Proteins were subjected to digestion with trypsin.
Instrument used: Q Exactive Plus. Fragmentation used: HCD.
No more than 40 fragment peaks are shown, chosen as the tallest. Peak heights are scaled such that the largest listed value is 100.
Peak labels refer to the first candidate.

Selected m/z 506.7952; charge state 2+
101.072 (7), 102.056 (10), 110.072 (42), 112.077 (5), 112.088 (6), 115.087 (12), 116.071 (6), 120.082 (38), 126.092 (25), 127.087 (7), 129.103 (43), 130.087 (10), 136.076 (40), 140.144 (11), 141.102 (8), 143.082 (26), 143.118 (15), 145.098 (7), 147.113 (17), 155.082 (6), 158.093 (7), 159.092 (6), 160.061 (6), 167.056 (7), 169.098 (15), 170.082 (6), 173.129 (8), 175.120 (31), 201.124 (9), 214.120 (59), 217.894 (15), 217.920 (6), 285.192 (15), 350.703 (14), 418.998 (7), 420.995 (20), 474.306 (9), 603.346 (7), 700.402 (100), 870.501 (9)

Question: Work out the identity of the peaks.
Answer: 175.12 (y1 +R), 474.31 (y4 +SVL), 603.35 (y5 +E), 700.40 (y6 +P), 350.70 (y6++), 870.50 (y8 +AV), 143.08 (b2 +AA), 214.12 (b3 +A), 158.09 (y1-NH3), 115.09 (a2), 102.06 (Imm-E), 112.09 (Imm-R-NH3)

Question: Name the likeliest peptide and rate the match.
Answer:
1. AAAVPESVLR | 99%

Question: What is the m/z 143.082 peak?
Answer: mz=143.082; ion=b2; description=the first 2 residues (AA), charge 1+

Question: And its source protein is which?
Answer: Ubiquitin-like protease family profile domain-containing protein (B4FKX2), residues 8 to 17; number of other genes with the same peptide: 3.

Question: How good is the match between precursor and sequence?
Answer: Taking 506.7929 as the calculated m/z, the error equals +4.5 ppm.

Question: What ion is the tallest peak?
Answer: You are looking at y6 at m/z 700.402, which corresponds to the last 6 residues (PESVLR), charge 1+.